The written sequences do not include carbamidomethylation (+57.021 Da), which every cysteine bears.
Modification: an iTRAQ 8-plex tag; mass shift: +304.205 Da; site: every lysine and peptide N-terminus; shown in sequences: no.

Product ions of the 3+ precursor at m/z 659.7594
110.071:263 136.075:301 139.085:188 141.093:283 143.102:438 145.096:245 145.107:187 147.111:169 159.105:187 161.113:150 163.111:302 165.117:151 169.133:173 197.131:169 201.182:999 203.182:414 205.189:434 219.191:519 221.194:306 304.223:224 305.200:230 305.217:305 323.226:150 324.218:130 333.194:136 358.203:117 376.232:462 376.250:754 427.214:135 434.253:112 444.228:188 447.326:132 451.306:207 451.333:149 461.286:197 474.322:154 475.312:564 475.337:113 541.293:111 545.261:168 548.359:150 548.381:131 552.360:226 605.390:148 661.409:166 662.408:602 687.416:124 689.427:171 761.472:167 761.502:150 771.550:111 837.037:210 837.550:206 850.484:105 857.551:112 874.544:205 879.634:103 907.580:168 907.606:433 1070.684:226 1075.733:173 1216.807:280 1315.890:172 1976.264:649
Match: AVKPVLVGGPK (confidence 0.50) or AVKPVIVGGPK (confidence 0.50)
Observed mass: 1976.256 Da
Fragment matches (best match):
110.071 263 ?
136.075 301 ?
139.085 188 ?
141.093 283 ?
143.102 438 ?
145.096 245 ?
145.107 187 ?
147.111 169 ?
159.105 187 ?
161.113 150 ?
163.111 302 ?
165.117 151 ?
169.133 173 ?
197.131 169 ?
201.182 999 ?
203.182 414 ?
205.189 434 ?
219.191 519 ?
221.194 306 ?
304.223 224 ?
305.200 230 ?
305.217 305 ?
323.226 150 ?
324.218 130 ?
333.194 136 ?
358.203 117 ?
376.232 462 ?
376.250 754 b(1)
427.214 135 ?
434.253 112 ?
444.228 188 ?
447.326 132 a(2)
451.306 207 ?
451.333 149 ?
461.286 197 ?
474.322 154 ?
475.312 564 b(2)
475.337 113 ?
541.293 111 ?
545.261 168 ?
548.359 150 ?
548.381 131 y(2)
552.360 226 b(5) 2+
605.390 148 y(3)
661.409 166 ?
662.408 602 y(4)
687.416 124 ?
689.427 171 ?
761.472 167 y(5)
761.502 150 ?
771.550 111 ?
837.037 210 ?
837.550 206 ?
850.484 105 ?
857.551 112 y(6)-NH3
874.544 205 y(6)
879.634 103 a(3)
907.580 168 ?
907.606 433 b(3)
1070.684 226 y(8)
1075.733 173 ?
1216.807 280 b(6)
1315.890 172 b(7)
1976.264 649 ?

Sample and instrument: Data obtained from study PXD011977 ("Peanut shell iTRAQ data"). The sample under study is from Arachis hypogaea. Experimental condition: run type: fraction series; material: shell; extract: high-pH reversed-phase peptide fraction; itraq channels: mixed treatment conditions. enzyme=trypsin. Instrument = TripleTOF 5600.